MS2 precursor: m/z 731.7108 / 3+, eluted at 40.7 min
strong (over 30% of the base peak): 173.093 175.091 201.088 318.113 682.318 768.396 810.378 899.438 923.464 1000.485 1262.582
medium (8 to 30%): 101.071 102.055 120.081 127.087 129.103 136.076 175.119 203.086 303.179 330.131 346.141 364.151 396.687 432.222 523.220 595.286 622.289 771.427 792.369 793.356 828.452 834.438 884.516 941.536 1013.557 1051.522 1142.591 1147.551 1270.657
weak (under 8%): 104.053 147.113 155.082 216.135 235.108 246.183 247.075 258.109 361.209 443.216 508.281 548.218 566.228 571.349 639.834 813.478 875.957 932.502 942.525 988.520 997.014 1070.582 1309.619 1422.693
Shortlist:
* AEEISKIIEEQIQSYEQR (99%)
Monoisotopic mass: 2192.0961 Da
Error: +6.6 ppm
Bond coverage: 15 of 17
Protein's organism: Nitratidesulfovibrio vulgaris
Measured neutral mass: 2192.111 Da
Peak annotations: imm(Q) 101.071; imm(E) 102.055; imm(Y) 136.076; a2 173.093; y1 175.119; b2 201.088; internal-SK 216.135; internal-EQ 258.109; y2 303.179; b3 330.131; y6-H2O^2 396.687; y3 432.222; b4 443.216; y4 595.286; y5 682.318; y12^2 768.396; b7 771.427; y6-H2O 792.369; y6-NH3 793.356; y6 810.378; y14^2 875.957; b8 884.516; y7 923.464; y15^2 932.502; y16^2 997.014; b9 1013.557; y8 1051.522; b10 1142.591; b11 1270.657; y10 1309.619; y11 1422.693

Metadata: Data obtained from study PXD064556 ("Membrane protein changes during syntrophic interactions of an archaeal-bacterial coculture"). Species in the dataset: Nitratidesulfovibrio vulgaris str. Hildenborough and Methanococcus maripaludis S2. Recorded for this sample: material: whole cells; medium: CCMA medium, anaerobic, 37 °C; time: stationary phase. Digest: trypsin. Data were collected with HCD fragmentation on Orbitrap Exploris 480.